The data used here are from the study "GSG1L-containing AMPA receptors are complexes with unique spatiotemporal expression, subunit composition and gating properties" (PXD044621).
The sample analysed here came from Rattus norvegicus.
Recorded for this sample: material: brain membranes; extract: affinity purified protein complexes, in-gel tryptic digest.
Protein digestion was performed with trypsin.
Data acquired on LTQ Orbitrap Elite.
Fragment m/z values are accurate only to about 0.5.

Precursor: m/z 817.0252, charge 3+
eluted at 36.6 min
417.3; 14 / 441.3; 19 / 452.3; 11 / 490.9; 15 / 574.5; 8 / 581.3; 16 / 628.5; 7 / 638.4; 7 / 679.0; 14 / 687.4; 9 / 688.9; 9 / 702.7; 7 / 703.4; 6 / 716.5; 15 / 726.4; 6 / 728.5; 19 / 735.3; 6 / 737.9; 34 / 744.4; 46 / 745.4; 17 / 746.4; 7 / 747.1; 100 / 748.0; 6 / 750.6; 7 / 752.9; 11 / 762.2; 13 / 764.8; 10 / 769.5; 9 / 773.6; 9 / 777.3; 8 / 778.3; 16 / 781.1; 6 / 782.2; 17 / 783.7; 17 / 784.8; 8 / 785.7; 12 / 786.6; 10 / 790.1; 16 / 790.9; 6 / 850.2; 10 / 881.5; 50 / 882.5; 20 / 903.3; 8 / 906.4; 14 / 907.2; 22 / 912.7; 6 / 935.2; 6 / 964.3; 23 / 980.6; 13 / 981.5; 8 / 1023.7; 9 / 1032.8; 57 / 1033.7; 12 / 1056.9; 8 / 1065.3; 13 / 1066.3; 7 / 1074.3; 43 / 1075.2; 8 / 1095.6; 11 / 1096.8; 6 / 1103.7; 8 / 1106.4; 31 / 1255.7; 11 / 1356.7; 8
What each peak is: 1032.8 (y16++), 881.5 (y6), 744.4 (y5), 737.9 (y17+++), 1106.4 (y17++), 964.3 (y15++), 882.5 (y6 isotope), 728.5 (y11++), 441.3 (y6++), 783.7 (y18+++), 745.4 (y5 isotope), 581.3 (y4), 490.9 (y7++ or b12+++), 906.4 (y14++), 679.0 (y10++), 980.6 (y7), 1095.6 (y8), 452.3 (y3), 1255.7 (y9), 850.2 (y13++), 688.9 (y16+++), 1023.7 (y16-H2O++), 981.5 (y7 isotope), 1356.7 (y10), 628.5 (y9++), 638.4 (b5), 735.3 (b12++), 1096.8 (y8 isotope), 935.2 (b15++)
Peptide candidates:
#1 THM(+15.99)HDLKDVTC(+57.02)DVHYENYR [99%]
Modifications: oxidation on M3 and carbamidomethylation on C11
Calculated monoisotopic mass: 2448.0587 Da
Error: -2.0 ppm
Intensity explained: 52%
Backbone bonds with an ion: 15 of 18
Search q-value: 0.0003
Observed mass: 2448.054 Da
Residues the ladder does not order: K7-D8, N17-R19